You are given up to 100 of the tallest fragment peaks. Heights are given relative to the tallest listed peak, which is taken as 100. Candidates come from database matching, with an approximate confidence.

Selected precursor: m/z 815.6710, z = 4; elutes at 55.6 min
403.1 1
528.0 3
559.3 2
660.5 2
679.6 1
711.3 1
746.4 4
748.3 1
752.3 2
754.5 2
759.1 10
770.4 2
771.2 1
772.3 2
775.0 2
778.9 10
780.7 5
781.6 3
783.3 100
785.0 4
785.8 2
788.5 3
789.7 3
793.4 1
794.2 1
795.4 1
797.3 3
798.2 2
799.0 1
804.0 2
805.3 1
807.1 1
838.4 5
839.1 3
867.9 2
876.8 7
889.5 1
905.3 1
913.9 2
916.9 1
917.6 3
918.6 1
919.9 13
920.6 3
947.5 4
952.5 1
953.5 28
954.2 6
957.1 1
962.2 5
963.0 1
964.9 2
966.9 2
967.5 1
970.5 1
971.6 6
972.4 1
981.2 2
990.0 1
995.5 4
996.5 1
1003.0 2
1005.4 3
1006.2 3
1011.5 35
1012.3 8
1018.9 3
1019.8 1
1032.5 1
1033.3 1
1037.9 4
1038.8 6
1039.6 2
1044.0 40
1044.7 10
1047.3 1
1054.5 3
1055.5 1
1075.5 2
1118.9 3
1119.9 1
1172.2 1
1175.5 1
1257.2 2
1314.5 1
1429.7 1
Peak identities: 528.0 [y9(2+)] | 783.3 [b13(2+)] | 788.5 [y7] | 838.4 [y21(3+)] | 919.9 [y23(3+)] | 962.2 [y16(2+)] | 1011.5 [y25(3+)] | 1044.0 [y26(3+)] | 1054.5 [y9] | 1055.5 [y9 M+1] | 1118.9 [y19(2+)]
Best hit: MPC(pam)TEDYLSLILNRLC(cam)VLHEKTPVSEK (prob. 0.80)
Observed mass: 3258.655 Da

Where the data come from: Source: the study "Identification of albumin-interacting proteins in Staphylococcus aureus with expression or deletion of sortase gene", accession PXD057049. The biological source of the sample is Staphylococcus aureus. Sample conditions: genotype: wild type; treatment: albumin bait; extract: albumin pull-down. The protease used was trypsin. Peptides were fragmented with CID and the spectra were recorded on LTQ Orbitrap Elite. The fragment scans are low resolution (about ±0.5 m/z).